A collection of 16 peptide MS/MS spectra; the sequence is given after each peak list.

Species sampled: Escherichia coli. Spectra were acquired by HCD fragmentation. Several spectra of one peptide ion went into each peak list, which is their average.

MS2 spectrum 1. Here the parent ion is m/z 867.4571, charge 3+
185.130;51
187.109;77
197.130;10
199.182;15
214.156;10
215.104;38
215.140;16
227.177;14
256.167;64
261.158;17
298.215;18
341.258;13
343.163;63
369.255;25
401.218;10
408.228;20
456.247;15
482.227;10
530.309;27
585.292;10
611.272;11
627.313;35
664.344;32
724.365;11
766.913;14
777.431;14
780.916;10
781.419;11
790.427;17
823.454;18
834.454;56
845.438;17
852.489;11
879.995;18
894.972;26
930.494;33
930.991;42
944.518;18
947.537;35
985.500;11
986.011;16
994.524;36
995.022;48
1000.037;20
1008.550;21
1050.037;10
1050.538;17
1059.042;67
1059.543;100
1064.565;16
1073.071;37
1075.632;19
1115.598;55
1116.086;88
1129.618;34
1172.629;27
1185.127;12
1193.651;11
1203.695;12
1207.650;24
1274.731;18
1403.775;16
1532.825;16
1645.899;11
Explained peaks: y3+ 261.158 | y4+ 408.228 | y7+ 664.344 | y8+ 777.431 | y9+ 834.454 | y10+ 947.537 | y11+ 1075.632 | y12+ 1203.695 | y13+ 1274.731 | y14+ 1403.775 | y15+ 1532.825 | y15++ 766.913 | y16+ 1645.899 | y16++ 823.454 | y17++ 879.995 | y18++ 944.518 | y19++ 1008.550 | y20++ 1073.071 | y21++ 1129.618 | y22++ 1193.651 | b2+ 215.104 | b3+ 343.163 | b4+ 456.247 | b5+ 585.292 | y19-NH3++ 1000.037 | y20-NH3++ 1064.565 | y22-NH3++ 1185.127 | a2+ 187.109 | int(LL-CO) 199.182 | int(LL) 227.177
Putative IDs:
#1 DVQLEQELLEEAQKLGLGAQFGGK (99%)
Bonds covered: 18 of 23

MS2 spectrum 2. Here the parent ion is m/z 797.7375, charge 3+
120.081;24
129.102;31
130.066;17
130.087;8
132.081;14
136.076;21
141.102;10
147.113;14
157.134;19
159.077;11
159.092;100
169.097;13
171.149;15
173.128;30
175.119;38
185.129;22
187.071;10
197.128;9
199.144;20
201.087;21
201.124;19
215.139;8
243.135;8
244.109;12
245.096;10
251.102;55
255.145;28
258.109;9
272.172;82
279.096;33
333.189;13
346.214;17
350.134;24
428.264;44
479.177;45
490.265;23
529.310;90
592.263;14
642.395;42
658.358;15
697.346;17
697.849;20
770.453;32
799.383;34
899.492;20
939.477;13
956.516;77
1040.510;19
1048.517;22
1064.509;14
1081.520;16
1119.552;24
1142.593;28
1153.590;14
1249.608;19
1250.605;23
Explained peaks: y1+ 175.119 | y2+ 272.172 | y4+ 428.264 | y5+ 529.310 | y6+ 642.395 | y7+ 770.453 | y8+ 899.492 | y9+ 956.516 | y10+ 1142.593 | b2+ 279.096 | b3+ 350.134 | b4+ 479.177 | b5+ 592.263 | b9+ 1081.520 | b11+ 1249.608 | y2-NH3+ 255.145 | y13-NH3++ 697.849 | a2+ 251.102 | int(PA-CO) 141.102 | int(TG) 159.077 | int(PA) 169.097 | int(GE) 187.071 | int(VP) 197.128 | int(AE) 201.087 | int(IT) 215.139 | int(EI) 243.135 | int(WG) 244.109 | int(EQ) 258.109 | int(KPYT) 490.265 | imm(Y) 136.076 | imm(W) 159.092 | b11+ isotope 1250.605
Putative IDs:
#1 DYAEIKPYTPAWGEQITGVPR (99%)
Bonds covered: 14 of 20

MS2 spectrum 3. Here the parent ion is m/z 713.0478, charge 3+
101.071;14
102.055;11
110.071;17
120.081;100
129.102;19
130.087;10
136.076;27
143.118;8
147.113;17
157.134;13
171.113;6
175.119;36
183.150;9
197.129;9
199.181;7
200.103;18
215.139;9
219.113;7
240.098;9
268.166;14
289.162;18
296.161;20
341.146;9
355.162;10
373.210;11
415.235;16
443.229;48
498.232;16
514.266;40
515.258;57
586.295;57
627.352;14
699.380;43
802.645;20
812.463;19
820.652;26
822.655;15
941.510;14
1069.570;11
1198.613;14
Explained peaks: y1+ 175.119 | y2+ 289.162 | y4+ 515.258 | y5+ 586.295 | y6+ 699.380 | y7+ 812.463 | y8+ 941.510 | y9+ 1069.570 | y10+ 1198.613 | b3+ 296.161 | b4+ 443.229 | b5+ 514.266 | b6+ 627.352 | y4-NH3+ 498.232 | a3+ 268.166 | a4+ 415.235 | int(AQ) 200.103 | int(FA) 219.113 | int(PEN) 341.146 | imm(Q) 101.071 | imm(E) 102.055 | imm(F) 120.081
Putative IDs:
#1 E(-18.01)AIFALAQIEQELIAPENR (99%)
Bonds covered: 13 of 18

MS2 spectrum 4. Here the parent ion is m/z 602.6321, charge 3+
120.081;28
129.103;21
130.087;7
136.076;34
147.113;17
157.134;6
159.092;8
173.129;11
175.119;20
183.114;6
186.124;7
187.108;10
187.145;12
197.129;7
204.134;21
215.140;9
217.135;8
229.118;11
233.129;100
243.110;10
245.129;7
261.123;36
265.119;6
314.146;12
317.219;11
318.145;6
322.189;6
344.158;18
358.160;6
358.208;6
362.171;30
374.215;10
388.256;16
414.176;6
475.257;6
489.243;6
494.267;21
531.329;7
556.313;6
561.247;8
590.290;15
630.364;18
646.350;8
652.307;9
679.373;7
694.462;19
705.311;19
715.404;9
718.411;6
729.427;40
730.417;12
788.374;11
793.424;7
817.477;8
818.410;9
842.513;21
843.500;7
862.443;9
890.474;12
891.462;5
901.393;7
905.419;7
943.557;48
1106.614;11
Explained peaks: y1+ 175.119 | y4+ 489.243 | y4++ 245.129 | y5+ 590.290 | y6+ 705.311 | y7+ 818.410 | y8+ 905.419 | b3+ 414.176 | b4+ 561.247 | b6+ 788.374 | y6-H2O++ 344.158 | imm(F) 120.081
Putative IDs:
#1 EHFFINISLDTANER (99%)
Bonds covered: 9 of 14

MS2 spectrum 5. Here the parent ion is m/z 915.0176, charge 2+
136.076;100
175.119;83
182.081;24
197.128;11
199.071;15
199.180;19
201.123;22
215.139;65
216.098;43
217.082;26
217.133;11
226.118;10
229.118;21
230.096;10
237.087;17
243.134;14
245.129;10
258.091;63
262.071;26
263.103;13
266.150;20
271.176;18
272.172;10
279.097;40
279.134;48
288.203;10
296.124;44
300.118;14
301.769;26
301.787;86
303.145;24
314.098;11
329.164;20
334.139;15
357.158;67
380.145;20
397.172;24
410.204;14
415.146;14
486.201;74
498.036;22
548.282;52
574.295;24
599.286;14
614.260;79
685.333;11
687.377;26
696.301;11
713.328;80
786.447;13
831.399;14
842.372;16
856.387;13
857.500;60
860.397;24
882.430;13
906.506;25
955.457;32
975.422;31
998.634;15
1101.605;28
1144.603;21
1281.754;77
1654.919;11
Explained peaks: y1+ 175.119 | y2+ 288.203 | y9+ 998.634 | y12+ 1281.754 | y15++ 857.500 | b2+ 229.118 | b4+ 548.282 | b7+ 831.399 | b10+ 1144.603 | b15+ 1654.919 | y2-NH3+ 271.176 | b6-NH3+ 685.333 | a2+ 201.123 | p-NH3++ 906.506 | imm(Y) 136.076
Putative IDs:
#1 DLYRPGETVILNGLLR (90%)
Bonds covered: 7 of 15

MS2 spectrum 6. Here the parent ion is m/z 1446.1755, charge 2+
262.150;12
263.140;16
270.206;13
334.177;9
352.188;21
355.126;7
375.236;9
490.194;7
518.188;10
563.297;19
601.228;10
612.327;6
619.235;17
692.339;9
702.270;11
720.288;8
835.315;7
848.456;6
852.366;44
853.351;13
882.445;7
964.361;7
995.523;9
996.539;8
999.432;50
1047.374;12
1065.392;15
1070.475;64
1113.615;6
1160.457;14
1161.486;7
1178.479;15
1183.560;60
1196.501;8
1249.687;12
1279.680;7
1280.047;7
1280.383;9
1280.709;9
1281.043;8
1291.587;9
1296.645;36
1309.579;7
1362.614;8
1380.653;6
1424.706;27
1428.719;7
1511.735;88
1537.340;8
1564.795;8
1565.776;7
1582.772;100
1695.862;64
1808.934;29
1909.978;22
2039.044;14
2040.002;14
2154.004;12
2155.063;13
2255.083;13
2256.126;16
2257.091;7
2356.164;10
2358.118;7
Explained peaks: y2+ 262.150 | y3+ 375.236 | y5+ 563.297 | y6+ 692.339 | y7+ 852.366 | y8+ 999.432 | y9+ 1070.475 | y10+ 1183.560 | y11+ 1296.645 | y12+ 1424.706 | y13+ 1511.735 | y14+ 1582.772 | y15+ 1695.862 | y16+ 1808.934 | y17+ 1909.978 | y18+ 2039.044 | y20+ 2255.083 | y21+ 2356.164 | b11+ 1196.501 | b12+ 1309.579 | b19+ 2040.002 | y14-H2O+ 1564.795 | y14-NH3+ 1565.776 | b4-H2O+ 355.126 | b5-H2O+ 518.188 | b6-H2O+ 619.235 | b7-H2O+ 720.288 | b8-H2O+ 835.315 | b9-H2O+ 964.361 | b10-H2O+ 1065.392 | b11-H2O+ 1178.479 | b12-H2O+ 1291.587 | b13-H2O+ 1362.614
Putative IDs:
#1 EGEGYTTDETLLASQILAFC(+57.02)EGMLSR (99%)
Bonds covered: 18 of 25

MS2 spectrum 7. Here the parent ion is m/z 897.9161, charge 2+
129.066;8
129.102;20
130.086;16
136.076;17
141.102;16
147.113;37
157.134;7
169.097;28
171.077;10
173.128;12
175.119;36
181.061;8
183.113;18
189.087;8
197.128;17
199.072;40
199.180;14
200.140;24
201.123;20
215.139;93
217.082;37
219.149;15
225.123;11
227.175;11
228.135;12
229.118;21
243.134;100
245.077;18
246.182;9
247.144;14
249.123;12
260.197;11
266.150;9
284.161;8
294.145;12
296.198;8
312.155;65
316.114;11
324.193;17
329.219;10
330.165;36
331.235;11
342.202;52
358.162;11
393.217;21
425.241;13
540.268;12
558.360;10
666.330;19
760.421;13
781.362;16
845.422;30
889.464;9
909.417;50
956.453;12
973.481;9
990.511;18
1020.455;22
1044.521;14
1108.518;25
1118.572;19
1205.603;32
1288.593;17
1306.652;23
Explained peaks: y1+ 147.113 | y2+ 246.182 | y3+ 393.217 | y5+ 666.330 | y6+ 781.362 | y8+ 909.417 | y10+ 1108.518 | b2+ 217.082 | b3+ 330.165 | y1-H2O+ 129.102 | y1-NH3+ 130.086 | y3-CH4SO+ 329.219 | y8-CH4SO+ 845.422 | y9-CH4SO+ 973.481 | y9-NH3+ 1020.455 | y10-CH4SO+ 1044.521 | y12-CH4SO+ 1288.593 | b2-H2O+ 199.072 | b3-H2O+ 312.155 | b4-H2O+ 425.241 | b5-H2O+ 540.268 | a2+ 189.087 | int(DEA) 316.114 | int(LLD) 342.202 | int(LDE) 358.162
Putative IDs:
#1 ESLLDEAQGADC(+57.02)LM(+15.99)VK (99%)
Bonds covered: 9 of 15

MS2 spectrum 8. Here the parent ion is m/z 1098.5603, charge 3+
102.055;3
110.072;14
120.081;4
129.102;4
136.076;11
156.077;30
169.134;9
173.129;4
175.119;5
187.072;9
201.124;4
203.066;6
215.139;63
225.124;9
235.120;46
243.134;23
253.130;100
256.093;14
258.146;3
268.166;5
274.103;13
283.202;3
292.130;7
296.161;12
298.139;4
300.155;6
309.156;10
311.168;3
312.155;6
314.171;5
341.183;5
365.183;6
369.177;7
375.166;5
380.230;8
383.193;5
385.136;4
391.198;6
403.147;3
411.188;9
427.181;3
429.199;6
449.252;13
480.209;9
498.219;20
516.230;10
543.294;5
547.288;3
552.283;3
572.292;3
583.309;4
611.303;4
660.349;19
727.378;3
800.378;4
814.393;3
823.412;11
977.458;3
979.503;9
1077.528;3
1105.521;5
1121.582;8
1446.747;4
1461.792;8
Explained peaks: y1+ 156.077 | y2+ 253.130 | y4+ 449.252 | y6+ 660.349 | y7+ 823.412 | y9+ 979.503 | y11+ 1121.582 | y15+ 1461.792 | b2+ 243.134 | b3+ 314.171 | b4+ 429.199 | b5+ 516.230 | y2-H2O+ 235.120 | b3-H2O+ 296.161 | b4-H2O+ 411.188 | b5-H2O+ 498.219 | b6-H2O+ 611.303 | a1+ 102.055 | a2+ 215.139 | int(SI-CO) 173.129 | int(AD) 187.072 | int(SI) 201.124 | int(DS) 203.066 | int(ADS-H2O) 256.093 | int(SIG) 258.146 | int(ADS) 274.103 | int(GAY) 292.130 | int(IAD) 300.155 | int(PNP) 309.156 | int(NPV) 311.168 | int(YPN) 375.166 | int(AGVY) 391.198 | imm(H) 110.072 | imm(F) 120.081 | imm(Y) 136.076
Putative IDs:
#1 EIADSIGAYLFVDMAHVAGLVAAGVYPNPVPH (90%)
Bonds covered: 12 of 31

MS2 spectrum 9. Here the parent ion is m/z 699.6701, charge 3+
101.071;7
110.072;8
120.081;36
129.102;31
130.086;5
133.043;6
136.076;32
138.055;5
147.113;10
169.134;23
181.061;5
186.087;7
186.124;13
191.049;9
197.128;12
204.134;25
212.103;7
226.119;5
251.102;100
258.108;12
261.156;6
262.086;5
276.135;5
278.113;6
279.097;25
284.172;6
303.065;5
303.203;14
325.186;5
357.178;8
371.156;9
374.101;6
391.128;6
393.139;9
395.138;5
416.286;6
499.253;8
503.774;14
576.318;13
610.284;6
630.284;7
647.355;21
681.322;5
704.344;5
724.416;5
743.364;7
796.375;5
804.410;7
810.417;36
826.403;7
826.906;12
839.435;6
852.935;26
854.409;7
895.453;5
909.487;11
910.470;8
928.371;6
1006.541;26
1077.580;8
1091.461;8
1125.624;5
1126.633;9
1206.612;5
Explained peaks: y1+ 147.113 | y2+ 204.134 | y3+ 303.203 | y4+ 416.286 | y5+ 576.318 | y6+ 647.355 | y7+ 810.417 | y8+ 909.487 | y9+ 1006.541 | y9++ 503.774 | y10+ 1077.580 | y11+ 1206.612 | y15++ 804.410 | y16++ 852.935 | b2+ 279.097 | b3+ 393.139 | b10+ 1091.461 | y1-H2O+ 129.102 | y1-NH3+ 130.086 | y2-H2O+ 186.124 | a2+ 251.102 | int(PV-CO) 169.134 | int(PV) 197.128 | int(NP) 212.103 | int(YN) 278.113 | int(PTGD) 371.156 | int(YAC(+57.02)) 395.138 | int(PTGDK) 499.253 | int(PVYAC(+57.02)L) 704.344 | imm(C(cam)) 133.043 | imm(Y) 136.076
Putative IDs:
#1 DYNPTGDKEAPVYAC(+57.02)LVGK (99%)
Bonds covered: 14 of 18

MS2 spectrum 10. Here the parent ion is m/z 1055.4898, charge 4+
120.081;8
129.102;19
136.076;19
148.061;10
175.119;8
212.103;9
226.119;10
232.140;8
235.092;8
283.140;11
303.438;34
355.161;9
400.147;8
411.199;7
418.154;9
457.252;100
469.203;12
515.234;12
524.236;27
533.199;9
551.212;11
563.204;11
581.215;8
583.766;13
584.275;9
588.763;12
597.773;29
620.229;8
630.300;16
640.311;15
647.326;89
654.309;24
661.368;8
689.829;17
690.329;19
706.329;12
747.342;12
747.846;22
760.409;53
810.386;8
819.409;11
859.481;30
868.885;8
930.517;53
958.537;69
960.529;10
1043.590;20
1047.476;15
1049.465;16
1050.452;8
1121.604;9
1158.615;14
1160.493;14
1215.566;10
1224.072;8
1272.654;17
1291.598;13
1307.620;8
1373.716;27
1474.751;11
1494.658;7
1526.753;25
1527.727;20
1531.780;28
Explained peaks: y1+ 148.061 | y2+ 235.092 | y6+ 706.329 | y7+ 819.409 | y9+ 1049.465 | b8+ 1047.476 | b8++ 524.236 | b9++ 597.773 | b10+ 1307.620 | b10++ 654.309 | b11++ 689.829 | b12++ 747.342 | b15++ 868.885 | b21++ 1224.072 | y10-NH3+ 1160.493 | b8-H2O++ 515.234 | b9-H2O++ 588.763 | b21-NH3++ 1215.566 | int(PQE) 355.161 | imm(F) 120.081 | imm(Y) 136.076 | b11++ isotope 690.329 | b12++ isotope 747.846 | y9+ isotope 1050.452
Putative IDs:
#1 EAYFQRHDFIAN(+0.98)GGELKPQEN(+0.98)PN(+0.98)AQAIQDDLKDIDSE (85%)
#2 none of these (15%)
Bonds covered: 12 of 36

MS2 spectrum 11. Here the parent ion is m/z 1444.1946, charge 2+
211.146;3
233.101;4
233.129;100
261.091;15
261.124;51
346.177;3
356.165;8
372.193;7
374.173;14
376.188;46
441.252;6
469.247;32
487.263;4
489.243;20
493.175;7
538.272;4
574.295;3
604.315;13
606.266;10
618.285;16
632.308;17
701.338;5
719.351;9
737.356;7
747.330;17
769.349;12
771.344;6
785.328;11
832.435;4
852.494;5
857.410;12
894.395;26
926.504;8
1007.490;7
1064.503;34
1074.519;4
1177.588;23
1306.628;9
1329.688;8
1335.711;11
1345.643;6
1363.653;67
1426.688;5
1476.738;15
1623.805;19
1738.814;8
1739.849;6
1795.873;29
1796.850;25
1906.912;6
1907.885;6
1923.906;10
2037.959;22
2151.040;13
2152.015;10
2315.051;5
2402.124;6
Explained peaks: y4+ 489.243 | y5+ 618.285 | y6+ 747.330 | y7+ 894.395 | y8+ 1007.490 | y9+ 1064.503 | y10+ 1177.588 | y11+ 1306.628 | y12+ 1363.653 | y13+ 1476.738 | y14+ 1623.805 | y17+ 1923.906 | y18+ 2037.959 | y19+ 2151.040 | b2+ 261.091 | b3+ 374.173 | b4+ 487.263 | b5+ 574.295 | b6+ 737.356 | y12-H2O+ 1345.643 | b3-H2O+ 356.165 | b4-H2O+ 469.247 | b6-H2O+ 719.351 | b7-H2O+ 832.435 | a3+ 346.177 | int(DFI) 376.188 | y19+ isotope 2152.015
Putative IDs:
#1 EMILSYLNQGDFIGELGLFEEGQER (99%)
Bonds covered: 18 of 24

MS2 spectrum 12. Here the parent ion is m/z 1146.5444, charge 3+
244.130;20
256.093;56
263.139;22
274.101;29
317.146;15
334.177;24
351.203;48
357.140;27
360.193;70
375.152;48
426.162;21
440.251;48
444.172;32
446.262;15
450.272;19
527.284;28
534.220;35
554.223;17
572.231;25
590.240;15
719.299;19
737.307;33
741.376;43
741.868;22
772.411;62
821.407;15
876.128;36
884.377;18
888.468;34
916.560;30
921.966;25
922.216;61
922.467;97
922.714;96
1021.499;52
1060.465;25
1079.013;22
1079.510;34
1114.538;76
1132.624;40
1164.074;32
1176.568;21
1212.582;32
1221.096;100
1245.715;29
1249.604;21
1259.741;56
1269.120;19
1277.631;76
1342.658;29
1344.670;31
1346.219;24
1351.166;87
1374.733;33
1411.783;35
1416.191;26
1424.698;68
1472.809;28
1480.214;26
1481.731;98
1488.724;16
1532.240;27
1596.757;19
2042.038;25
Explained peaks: y3+ 351.203 | y4+ 450.272 | y8+ 888.468 | y12+ 1344.670 | y13+ 1481.731 | y14+ 1596.757 | y18++ 1021.499 | y19++ 1079.013 | y20++ 1114.538 | y21++ 1164.074 | y22++ 1221.096 | y23++ 1277.631 | y24++ 1351.166 | y25++ 1424.698 | y26++ 1488.724 | y27++ 1532.240 | b3+ 274.101 | b4+ 375.152 | b6+ 590.240 | b7+ 737.307 | b8+ 884.377 | y3-NH3+ 334.177 | y22-NH3++ 1212.582 | y23-NH3++ 1269.120 | y24-NH3++ 1342.658 | y25-NH3++ 1416.191 | y26-NH3++ 1480.214 | b3-H2O+ 256.093 | b4-H2O+ 357.140 | b5-H2O+ 444.172 | b6-H2O+ 572.231 | b7-H2O+ 719.299 | int(TSQ) 317.146 | y19++ isotope 1079.510
Putative IDs:
#1 DSATSQFFINVADNAFLDHGQRDFGYAVFGK (99%)
Bonds covered: 17 of 30

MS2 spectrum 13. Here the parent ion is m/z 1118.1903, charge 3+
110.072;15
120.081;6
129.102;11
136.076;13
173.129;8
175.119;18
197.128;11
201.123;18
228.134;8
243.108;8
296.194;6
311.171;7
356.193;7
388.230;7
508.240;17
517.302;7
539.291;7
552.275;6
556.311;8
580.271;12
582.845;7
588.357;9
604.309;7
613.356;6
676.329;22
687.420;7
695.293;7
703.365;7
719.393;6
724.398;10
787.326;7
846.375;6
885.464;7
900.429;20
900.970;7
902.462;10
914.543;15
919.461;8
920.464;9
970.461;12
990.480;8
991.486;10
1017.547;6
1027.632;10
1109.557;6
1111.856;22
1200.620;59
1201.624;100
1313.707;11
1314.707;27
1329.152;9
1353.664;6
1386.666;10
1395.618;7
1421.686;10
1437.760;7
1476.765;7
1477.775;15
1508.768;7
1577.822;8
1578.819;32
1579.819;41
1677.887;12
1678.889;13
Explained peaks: y1+ 175.119 | y5+ 588.357 | y6+ 687.420 | y8+ 914.543 | y9+ 1027.632 | y10++ 582.845 | y13+ 1437.760 | y13++ 719.393 | y14+ 1508.768 | y16++ 900.970 | b5+ 580.271 | b6+ 695.293 | a5+ 552.275 | imm(H) 110.072 | imm(Y) 136.076
Putative IDs:
#1 ELAEHN(+0.98)GAEGDLEADYQ(+0.98)AASDHLNLVQTALR (90%)
Bonds covered: 11 of 30

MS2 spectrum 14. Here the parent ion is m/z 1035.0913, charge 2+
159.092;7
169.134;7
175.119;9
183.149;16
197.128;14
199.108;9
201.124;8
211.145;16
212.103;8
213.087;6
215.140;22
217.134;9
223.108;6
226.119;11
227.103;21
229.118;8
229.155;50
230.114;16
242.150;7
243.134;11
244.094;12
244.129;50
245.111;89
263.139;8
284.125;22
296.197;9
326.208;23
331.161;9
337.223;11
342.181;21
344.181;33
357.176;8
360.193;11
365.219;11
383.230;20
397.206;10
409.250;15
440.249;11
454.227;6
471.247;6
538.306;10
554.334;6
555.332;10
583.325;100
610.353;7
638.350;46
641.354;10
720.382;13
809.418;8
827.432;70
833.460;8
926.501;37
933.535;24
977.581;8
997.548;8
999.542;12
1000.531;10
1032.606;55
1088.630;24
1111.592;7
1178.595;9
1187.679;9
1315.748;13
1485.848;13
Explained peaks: y1+ 175.119 | y7+ 720.382 | y8+ 833.460 | y11+ 1088.630 | y12+ 1187.679 | y13+ 1315.748 | y15+ 1485.848 | b2+ 243.134 | b4+ 471.247 | b6+ 641.354 | a2+ 215.140
Putative IDs:
#1 ELVELGIQVGVVIGGGNLFR (90%)
Bonds covered: 10 of 19

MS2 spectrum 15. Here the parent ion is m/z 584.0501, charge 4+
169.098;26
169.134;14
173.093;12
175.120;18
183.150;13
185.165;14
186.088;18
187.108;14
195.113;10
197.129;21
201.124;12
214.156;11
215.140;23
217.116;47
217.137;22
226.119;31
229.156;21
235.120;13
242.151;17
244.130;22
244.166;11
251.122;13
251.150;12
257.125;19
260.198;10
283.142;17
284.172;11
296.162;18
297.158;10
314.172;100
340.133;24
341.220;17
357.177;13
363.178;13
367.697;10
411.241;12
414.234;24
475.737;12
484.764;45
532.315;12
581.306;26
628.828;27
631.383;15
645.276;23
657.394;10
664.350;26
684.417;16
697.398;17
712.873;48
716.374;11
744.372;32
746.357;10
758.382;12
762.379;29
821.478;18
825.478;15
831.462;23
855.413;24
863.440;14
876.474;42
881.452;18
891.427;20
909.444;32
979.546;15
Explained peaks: y2+ 260.198 | y6+ 684.417 | y7+ 821.478 | y7++ 411.241 | y9+ 979.546 | y11++ 628.828 | y12++ 664.350 | y13++ 712.873 | b3+ 314.172 | b6+ 762.379 | b7+ 909.444 | b3-H2O+ 296.162 | b5-H2O+ 581.306 | b6-H2O+ 744.372 | b7-H2O+ 891.427 | a2+ 215.140 | a7+ 881.452 | int(PAN) 283.142
Putative IDs:
#1 EIAREYFPANYSAHGRPNIK (90%)
Bonds covered: 9 of 19

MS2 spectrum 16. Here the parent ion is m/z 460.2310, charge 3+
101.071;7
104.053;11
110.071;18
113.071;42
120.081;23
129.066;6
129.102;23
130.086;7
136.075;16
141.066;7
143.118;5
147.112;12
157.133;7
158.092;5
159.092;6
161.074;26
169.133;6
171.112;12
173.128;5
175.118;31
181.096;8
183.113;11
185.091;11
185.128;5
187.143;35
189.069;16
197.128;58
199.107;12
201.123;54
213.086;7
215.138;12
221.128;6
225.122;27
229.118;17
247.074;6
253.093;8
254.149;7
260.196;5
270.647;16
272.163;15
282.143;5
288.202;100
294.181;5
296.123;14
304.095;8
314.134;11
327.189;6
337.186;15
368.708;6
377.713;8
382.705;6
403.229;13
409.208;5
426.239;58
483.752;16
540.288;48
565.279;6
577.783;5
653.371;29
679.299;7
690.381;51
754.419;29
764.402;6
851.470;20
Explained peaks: y1+ 175.118 | y2+ 288.202 | y3+ 403.229 | y4+ 540.288 | y4++ 270.647 | y5+ 653.371 | y5++ 327.189 | y6+ 754.419 | y6++ 377.713 | y7+ 851.470 | y7++ 426.239 | y8++ 483.752 | y10++ 577.783 | b2+ 225.122 | b3+ 282.143 | y1-NH3+ 158.092 | y6-H2O++ 368.708 | a2+ 197.128 | a3+ 254.149 | int(LG-CO) 143.118 | int(GM-CO) 161.074 | int(LG) 171.112 | int(PT-H2O) 181.096 | int(DP-CO) 185.091 | int(TI-CO) 187.143 | int(GM) 189.069 | int(PT) 199.107 | int(DI-CO) 201.123 | int(DP) 213.086 | int(TI) 215.138 | int(DI) 229.118 | int(MD) 247.074 | int(HD) 253.093 | int(DPT-H2O) 296.123 | int(GMD) 304.095 | int(DPT) 314.134 | imm(M) 104.053 | imm(H) 110.071
Putative IDs:
#1 E(-18.01)LGMDPTIHDIR (99%)
Bonds covered: 10 of 11